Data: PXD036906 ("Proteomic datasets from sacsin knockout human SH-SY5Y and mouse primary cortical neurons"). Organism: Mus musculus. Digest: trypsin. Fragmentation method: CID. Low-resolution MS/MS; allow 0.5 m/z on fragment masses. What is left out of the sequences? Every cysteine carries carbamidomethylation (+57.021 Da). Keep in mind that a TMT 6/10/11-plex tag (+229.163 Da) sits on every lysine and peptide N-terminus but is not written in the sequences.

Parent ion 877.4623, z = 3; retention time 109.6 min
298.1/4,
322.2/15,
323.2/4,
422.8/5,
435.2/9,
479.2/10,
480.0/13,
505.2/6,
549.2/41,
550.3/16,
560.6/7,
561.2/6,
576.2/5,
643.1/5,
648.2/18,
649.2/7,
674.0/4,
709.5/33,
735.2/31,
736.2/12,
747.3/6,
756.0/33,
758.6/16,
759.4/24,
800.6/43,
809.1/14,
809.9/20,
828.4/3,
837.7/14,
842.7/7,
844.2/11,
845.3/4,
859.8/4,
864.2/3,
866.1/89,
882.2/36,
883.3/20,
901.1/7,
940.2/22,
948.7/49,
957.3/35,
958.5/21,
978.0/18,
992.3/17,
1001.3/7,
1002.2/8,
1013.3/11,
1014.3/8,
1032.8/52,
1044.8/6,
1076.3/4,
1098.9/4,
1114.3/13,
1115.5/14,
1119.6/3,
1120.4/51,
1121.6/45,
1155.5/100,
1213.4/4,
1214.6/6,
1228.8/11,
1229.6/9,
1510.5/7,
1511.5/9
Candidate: DVVTEAIYPEAVTMFSVNLFR
Certainty: 99%
Other candidates: none in contention
Molecular formula: C118[13C]4H189N26[15N]O35S
Precursor error: -0.5 ppm
Share of listed intensity explained: 76%
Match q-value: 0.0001
Organism: Mus musculus
Fragment assignments: 322.2 = y2; 435.2 = y3; 549.2 = y4; 648.2 = y5; 735.2 = y6; 882.2 = y7; 1013.3 = y8; 1114.3 = y9; 1213.4 = y10; 1510.5 = y13; 756.0 = y13++; 837.7 = y14++; 844.2 = b6; 957.3 = b7; 479.2 = b7++; 1120.4 = b8; 674.0 = b10++; 709.5 = b11++; 758.6 = b12++; 809.9 = b13++; 948.7 = b15++; 992.3 = b16++; 1098.9 = b18++; 1155.5 = b19++; 1228.8 = b20++; 828.4 = y14-H2O++; 800.6 = b13-H2O++; 866.1 = b14-H2O++; 550.3 = y4 13C; 649.2 = y5 13C; 736.2 = y6 13C; 845.3 = b6 13C; 883.3 = y7 13C; 958.5 = b7 13C; 1014.3 = y8 13C; 1121.6 = b8 13C